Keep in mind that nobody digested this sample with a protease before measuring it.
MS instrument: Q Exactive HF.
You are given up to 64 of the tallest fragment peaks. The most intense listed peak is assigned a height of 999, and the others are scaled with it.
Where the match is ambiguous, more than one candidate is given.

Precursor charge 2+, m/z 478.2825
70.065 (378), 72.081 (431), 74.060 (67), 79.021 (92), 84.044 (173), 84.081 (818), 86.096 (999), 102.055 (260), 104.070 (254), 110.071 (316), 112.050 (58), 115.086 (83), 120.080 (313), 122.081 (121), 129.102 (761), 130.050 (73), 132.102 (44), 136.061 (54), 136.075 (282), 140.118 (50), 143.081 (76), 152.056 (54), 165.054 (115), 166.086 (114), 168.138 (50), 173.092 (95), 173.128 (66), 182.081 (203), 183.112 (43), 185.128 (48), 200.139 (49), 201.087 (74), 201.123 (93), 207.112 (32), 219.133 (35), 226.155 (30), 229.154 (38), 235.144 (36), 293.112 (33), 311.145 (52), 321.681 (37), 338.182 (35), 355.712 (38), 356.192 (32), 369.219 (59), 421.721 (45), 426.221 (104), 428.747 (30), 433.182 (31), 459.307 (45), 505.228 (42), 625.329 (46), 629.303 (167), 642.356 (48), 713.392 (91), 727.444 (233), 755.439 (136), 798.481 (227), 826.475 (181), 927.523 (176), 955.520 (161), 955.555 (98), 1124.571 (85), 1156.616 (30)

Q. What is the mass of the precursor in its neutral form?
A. It is 954.550 Da, since (m/z − 1.00728) × 2 gives that value.

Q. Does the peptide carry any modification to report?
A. None to report.

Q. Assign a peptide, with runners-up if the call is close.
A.
#1 KAISSIHSL (99%)

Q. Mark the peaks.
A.
132.102,y(1) +L
219.133,y(2) +S
356.192,y(3) +H
235.144,y(4)^2 +I
200.139,b(2) +KA
369.219,b(7)^2
201.123,y(2)-18
338.182,y(3)-18
625.329,y(6)-18
183.112,b(2)-17
955.555,prec
84.081,immonium K-17
86.096,immonium L/I
110.071,immonium H